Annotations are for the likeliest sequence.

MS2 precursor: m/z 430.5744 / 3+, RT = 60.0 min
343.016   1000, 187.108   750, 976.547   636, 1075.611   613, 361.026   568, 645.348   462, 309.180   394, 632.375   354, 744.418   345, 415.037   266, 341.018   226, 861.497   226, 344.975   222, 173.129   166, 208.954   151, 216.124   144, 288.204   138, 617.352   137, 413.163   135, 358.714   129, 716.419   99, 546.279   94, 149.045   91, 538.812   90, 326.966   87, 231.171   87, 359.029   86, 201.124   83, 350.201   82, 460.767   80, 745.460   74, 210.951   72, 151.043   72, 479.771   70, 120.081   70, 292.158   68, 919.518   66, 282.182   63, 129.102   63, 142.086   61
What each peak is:
- 187.108: a2
- 288.204: y2
- 479.771: y9-H2O^2+
- 632.375: y5
- 745.460: y6
- 919.518: y8
- 976.547: y9
- 1075.611: y10
Suggested sequence: DVVGSSISKELR
ID confidence: almost certain
Modified residues: none
Formula: C54H96N16O20
Calculated mass: 1288.6987 Da
Bond coverage: 6 of 11
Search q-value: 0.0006
Protein's organism: Homo sapiens

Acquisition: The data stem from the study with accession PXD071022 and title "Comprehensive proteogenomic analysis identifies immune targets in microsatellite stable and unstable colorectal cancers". The biological material was derived from Homo sapiens. Sample details: material: primary tumor tissue (colon); clinical group: colorectal adenocarcinoma; extract: HLA class I peptides (W6/32 immunoprecipitation). The peptides were measured without protease digestion. Data acquired on Orbitrap Ascend.